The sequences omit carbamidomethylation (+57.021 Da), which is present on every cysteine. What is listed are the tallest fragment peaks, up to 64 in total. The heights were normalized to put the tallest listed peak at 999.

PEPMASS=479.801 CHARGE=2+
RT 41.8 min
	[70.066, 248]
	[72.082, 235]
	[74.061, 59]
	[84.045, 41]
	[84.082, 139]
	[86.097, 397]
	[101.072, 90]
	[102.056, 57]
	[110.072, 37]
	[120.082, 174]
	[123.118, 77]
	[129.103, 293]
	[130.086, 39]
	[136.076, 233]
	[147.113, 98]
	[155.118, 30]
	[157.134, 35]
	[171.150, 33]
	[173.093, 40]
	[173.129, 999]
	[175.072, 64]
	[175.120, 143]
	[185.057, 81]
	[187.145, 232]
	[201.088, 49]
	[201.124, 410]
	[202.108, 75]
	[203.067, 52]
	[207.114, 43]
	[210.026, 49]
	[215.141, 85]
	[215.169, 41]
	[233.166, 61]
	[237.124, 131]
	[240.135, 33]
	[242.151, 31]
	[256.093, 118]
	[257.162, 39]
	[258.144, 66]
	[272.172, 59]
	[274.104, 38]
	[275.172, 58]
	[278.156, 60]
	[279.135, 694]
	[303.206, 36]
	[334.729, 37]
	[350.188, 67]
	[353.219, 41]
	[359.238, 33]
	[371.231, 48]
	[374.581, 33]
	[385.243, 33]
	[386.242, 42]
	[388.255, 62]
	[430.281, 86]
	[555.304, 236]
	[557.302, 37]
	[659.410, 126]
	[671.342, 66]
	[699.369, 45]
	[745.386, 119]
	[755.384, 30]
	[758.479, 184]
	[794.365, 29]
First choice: TVVGTIIQK (prob. 99%)
Share of listed intensity explained: 46%
Cleavages seen: 5 of 8
Source protein: Serine type protease, similar to Protease Do-like 1, chloroplast (Esi_0142_0050, D7FK95)
Position in protein: 273-281
Ions assigned:
147.113,y(1)
275.172,y(2)
388.255,y(3)
659.410,y(6)
758.479,y(7)
201.124,b(2)
129.103,y(1)-H2O
130.086,y(1)-NH3
257.162,y(2)-H2O
258.144,y(2)-NH3
371.231,y(3)-NH3
74.061,a(1)
173.129,a(2)
385.243,GTII internal
72.082,V immonium
84.045,Q-NH3 immonium
84.082,K-NH3 immonium
86.097,L/I immonium
101.072,Q immonium

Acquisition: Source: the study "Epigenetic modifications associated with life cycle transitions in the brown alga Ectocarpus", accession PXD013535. In terms of species, the sample is from Ectocarpus siliculosus. Conditions of this sample: strain: Ec32; material: histones from isolated nuclei; extract: acid-extracted histones, SDS-PAGE gel band, protease digest. Digestion was done with trypsin. Spectra were acquired by HCD fragmentation; the instrument was Q Exactive HF-X.